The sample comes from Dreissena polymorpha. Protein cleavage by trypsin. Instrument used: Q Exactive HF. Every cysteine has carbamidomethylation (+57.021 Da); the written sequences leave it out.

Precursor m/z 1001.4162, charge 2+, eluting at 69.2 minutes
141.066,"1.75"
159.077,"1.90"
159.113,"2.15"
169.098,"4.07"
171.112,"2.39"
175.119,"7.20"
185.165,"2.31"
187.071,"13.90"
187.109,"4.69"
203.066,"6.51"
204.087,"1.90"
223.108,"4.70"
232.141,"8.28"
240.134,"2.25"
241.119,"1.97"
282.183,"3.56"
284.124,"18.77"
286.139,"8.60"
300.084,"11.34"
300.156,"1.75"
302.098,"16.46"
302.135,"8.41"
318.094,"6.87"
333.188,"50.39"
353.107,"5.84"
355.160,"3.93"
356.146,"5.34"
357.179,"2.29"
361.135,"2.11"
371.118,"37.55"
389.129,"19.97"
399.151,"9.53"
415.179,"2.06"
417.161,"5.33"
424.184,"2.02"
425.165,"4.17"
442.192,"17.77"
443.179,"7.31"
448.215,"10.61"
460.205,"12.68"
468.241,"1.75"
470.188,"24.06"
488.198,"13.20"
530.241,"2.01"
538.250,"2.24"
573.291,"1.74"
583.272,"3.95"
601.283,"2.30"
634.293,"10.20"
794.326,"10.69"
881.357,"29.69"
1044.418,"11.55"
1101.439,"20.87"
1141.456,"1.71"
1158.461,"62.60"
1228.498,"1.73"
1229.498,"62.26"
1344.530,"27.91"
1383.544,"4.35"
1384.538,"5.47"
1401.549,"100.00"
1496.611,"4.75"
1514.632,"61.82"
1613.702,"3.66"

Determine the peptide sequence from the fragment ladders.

A precursor at m/z 1001.4162 with charge 2+ means a neutral mass of 2000.818 Da.

For the y series, read from the C-terminus and start from water plus a proton (19.018):
y1 175.119: +156.101 = R
y2 232.141: +57.022 = G
y3 333.188: +101.047 = T
y4 448.215: +115.027 = D
y5 634.293: +186.078 = W
y6 794.326: +160.033 = C(+57.02)
y7 881.357: +87.031 = S
y8 1044.418: +163.061 = Y
y9 1101.439: +57.021 = G
y10 1158.461: +57.022 = G
y11 1229.498: +71.037 = A
y12 1344.530: +115.032 = D
y13 1401.549: +57.019 = G
y14 1514.632: +113.083 = L/I
y15 1613.702: +99.070 = V
Remaining mass between the last y ion and MH+: 388.12 = a gap (residues unknown)

Start at 1.007 (a proton) and follow the b series from the N-terminus:
b? 187.071: +186.064 = perhaps W, or A + D, or E + G (order unknown)
b? 302.098: +115.027 = D
b? 389.129: +87.031 = S
b? 488.198: +99.069 = V
b? 601.283: +113.085 = L/I

Partial sequence: (186.064 Da)DSVLGDAGGYSCWDTGR. Mass does not tell L from I, so L stands for either.

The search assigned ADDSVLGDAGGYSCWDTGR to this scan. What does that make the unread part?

186.064: AD, 186.064 by calculation
Calculated mass 2000.817 Da; observed 2000.818 Da.

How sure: very high, 99%
Fragment ions:
y13 1401.549
y10 1158.461
y11 1229.498
y14 1514.632
y3 333.188
b4-H2O 371.118
y7 881.357
y12 1344.530
b5-H2O 470.188
y9 1101.439
b4 389.129
DSV-H2O internal 284.124
b3 302.098
b2 187.071
b5 488.198
a5 460.205
y8 1044.418
DDS-H2O internal 300.084
y6 794.326
y4 448.215
y5 634.293
LGD internal 286.139
DSV internal 302.135
y2 232.141
y1 175.119
DDS internal 318.094
DS internal 203.066
y13-H2O 13C 1384.538
DDSV internal 417.161
y14-H2O 1496.611
SV internal 187.109
y13-H2O 1383.544
SV-H2O internal 169.098
b6-H2O 583.272
y15 1613.702
LG internal 171.112
b6 601.283
LGDA internal 357.179
SV-CO internal 159.113
a4 361.135
a2 159.077
a6 573.291